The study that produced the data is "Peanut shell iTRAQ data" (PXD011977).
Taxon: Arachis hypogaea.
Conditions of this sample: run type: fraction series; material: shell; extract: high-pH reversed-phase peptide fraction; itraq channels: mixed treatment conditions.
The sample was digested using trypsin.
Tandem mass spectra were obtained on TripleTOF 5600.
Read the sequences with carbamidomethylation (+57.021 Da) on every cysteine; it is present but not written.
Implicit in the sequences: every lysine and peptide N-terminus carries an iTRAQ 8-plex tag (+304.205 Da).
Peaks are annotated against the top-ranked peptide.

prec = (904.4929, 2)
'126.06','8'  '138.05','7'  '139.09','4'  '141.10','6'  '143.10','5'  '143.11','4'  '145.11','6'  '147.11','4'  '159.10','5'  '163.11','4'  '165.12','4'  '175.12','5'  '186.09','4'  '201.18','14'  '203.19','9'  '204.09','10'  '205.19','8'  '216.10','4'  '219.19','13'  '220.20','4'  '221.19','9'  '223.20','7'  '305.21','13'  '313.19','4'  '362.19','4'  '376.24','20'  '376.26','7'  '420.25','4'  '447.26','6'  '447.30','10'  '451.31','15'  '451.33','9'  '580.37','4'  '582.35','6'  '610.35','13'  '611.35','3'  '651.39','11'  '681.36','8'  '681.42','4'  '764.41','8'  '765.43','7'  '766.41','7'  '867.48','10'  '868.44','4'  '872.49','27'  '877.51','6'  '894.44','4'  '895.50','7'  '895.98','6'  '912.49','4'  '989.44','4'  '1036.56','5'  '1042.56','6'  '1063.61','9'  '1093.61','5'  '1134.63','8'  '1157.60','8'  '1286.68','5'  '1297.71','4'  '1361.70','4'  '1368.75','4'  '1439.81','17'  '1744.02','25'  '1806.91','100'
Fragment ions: 451.31 (y1 +K); 580.37 (y2 +E); 651.39 (y3 +A); 766.41 (y4 +D); 867.48 (y5 +T); 1361.70 (y9); 610.35 (b3 +AAY); 1042.56 (b7); 1157.60 (b8 +D); 1134.63 (y8-CH4SO); 1297.71 (y9-CH4SO); 877.51 (b6-CH4SO); 582.35 (a3); 872.49 (parent-CH4SO++); 895.50 (parent-H2O++); 895.98 (parent-NH3++); 305.21 (cleaved tag)
Possible sequences:
#1 AAYAM[+15.9949]ITDAEK: 0.99
Intensity explained: 27%
Observed mass: 1806.971 Da